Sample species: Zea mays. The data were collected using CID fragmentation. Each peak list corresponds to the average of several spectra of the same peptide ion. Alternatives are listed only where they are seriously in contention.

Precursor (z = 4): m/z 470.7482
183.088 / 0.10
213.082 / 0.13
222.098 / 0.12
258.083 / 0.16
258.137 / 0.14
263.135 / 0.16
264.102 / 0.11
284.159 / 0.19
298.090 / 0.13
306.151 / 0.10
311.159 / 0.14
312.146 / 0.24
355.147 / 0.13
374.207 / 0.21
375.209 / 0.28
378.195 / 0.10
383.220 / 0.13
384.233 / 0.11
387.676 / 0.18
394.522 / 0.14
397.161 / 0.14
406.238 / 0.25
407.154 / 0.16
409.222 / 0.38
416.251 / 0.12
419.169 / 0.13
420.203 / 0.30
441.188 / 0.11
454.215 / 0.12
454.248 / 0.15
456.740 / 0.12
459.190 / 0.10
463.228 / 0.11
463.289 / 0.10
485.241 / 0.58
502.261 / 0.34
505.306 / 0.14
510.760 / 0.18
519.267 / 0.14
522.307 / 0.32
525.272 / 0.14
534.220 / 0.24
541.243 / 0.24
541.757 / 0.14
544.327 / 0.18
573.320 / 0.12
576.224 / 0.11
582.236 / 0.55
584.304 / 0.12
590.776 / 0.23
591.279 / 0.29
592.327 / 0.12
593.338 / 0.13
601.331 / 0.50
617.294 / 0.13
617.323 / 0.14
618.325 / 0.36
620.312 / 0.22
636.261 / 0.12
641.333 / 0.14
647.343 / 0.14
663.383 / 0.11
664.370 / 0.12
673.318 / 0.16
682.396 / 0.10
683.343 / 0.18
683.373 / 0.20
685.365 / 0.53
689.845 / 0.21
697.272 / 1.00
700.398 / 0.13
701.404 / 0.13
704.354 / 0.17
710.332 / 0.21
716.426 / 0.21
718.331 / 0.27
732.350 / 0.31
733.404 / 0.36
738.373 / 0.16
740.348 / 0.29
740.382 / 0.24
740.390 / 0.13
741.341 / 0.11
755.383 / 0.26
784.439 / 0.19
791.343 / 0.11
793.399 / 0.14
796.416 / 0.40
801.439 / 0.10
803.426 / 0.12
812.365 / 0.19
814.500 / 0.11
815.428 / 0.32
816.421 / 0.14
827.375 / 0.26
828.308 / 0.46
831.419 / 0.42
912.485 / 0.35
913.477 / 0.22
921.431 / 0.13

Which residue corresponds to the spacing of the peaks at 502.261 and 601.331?
Observed difference: 99.070. Matching residue: valine (V). Residue mass: 99.068.

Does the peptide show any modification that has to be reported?
Reportable modification: yes; carbamidomethylation on C2.

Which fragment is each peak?
374.207 -> y3+ +AQR; 502.261 -> y4+ +Q; 601.331 -> y5+ +V; 700.398 -> y6+ +V; 815.428 -> y7+ +D; 912.485 -> y8+ +P; 456.740 -> y8++; 525.272 -> y9++ +H; 617.323 -> y11++ +AI; 397.161 -> b3+ +VC[+57.0215]H; 534.220 -> b4+ +H; 718.331 -> b6+ +LA; 831.419 -> b7+ +I; 590.776 -> b10++ +HPD; 689.845 -> b12++ +VV; 485.241 -> y4-NH3+; 584.304 -> y5-NH3+; 683.373 -> y6-NH3+; 733.404 -> y13-H2O++; 803.426 -> a7+; 312.146 -> int(PDV); 463.228 -> int(IHPD); 591.279 -> b10++ isotope; 816.421 -> y7+ isotope; 913.477 -> y8+ isotope

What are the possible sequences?
1. VC[+57.0215]HHLAIHPDVVQAQR 0.99

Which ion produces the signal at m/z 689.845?
The ion observed at m/z 689.845 is b12++. It represents the first 12 residues (VCHHLAIHPDVV), charge 2+.

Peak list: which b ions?
b3, b4, b6, b7, b10 and b12.